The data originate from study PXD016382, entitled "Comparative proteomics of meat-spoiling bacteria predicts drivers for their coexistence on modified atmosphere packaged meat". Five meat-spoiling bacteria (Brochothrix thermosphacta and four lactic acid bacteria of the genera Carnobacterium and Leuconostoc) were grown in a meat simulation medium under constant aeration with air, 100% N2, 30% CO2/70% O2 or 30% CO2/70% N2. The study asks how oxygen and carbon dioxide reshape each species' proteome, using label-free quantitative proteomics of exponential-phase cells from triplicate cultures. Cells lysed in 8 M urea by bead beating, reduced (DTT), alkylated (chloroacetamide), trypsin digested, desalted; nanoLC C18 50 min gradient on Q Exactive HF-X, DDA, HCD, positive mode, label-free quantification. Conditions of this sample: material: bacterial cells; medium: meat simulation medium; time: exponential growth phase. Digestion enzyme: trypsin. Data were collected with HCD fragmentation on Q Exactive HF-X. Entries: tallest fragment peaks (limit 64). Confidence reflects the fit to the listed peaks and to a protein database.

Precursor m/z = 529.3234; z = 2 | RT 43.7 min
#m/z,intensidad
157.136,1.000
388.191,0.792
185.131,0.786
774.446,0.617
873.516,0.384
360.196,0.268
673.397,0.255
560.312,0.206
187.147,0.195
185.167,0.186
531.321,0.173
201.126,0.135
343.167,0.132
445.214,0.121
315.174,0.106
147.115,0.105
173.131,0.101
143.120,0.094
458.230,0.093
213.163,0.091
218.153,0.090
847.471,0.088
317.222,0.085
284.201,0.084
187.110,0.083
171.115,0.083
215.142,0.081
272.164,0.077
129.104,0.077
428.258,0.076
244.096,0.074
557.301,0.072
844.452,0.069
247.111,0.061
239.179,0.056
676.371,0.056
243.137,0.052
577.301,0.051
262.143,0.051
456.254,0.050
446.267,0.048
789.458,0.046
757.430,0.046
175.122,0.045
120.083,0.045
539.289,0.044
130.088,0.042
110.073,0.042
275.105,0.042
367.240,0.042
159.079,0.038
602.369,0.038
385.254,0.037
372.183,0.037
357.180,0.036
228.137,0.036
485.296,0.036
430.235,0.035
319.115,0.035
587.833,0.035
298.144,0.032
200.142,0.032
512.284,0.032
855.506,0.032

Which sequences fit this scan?
ALVTINEVAK
How sure: firm, 99%

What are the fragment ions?
* 129.104 = y1-H2O
* 130.088 = y1-NH3
* 143.120 = internal VA-CO
* 147.115 = y1
* 157.136 = a2
* 171.115 = internal VA
* 185.131 = b2
* 185.167 = internal LV-CO
* 187.147 = internal TI-CO
* 200.142 = y2-H2O
* 201.126 = y2-NH3
* 213.163 = internal LV
* 215.142 = internal TI
* 218.153 = y2
* 228.137 = internal IN
* 244.096 = internal NE
* 284.201 = b3
* 317.222 = y3
* 343.167 = internal NEV
* 357.180 = internal INE
* 367.240 = b4-H2O
* 385.254 = b4
* 428.258 = y4-H2O
* 446.267 = y4
* 456.254 = internal INEV
* 458.230 = internal TINE
* 485.296 = y9-NH3^2
* 560.312 = y5
* 673.397 = y6
* 774.446 = y7
* 855.506 = y8-H2O
* 873.516 = y8

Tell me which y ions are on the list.
y1, y2, y3, y4, y5, y6, y7 and y8.

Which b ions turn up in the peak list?
b2, b3 and b4.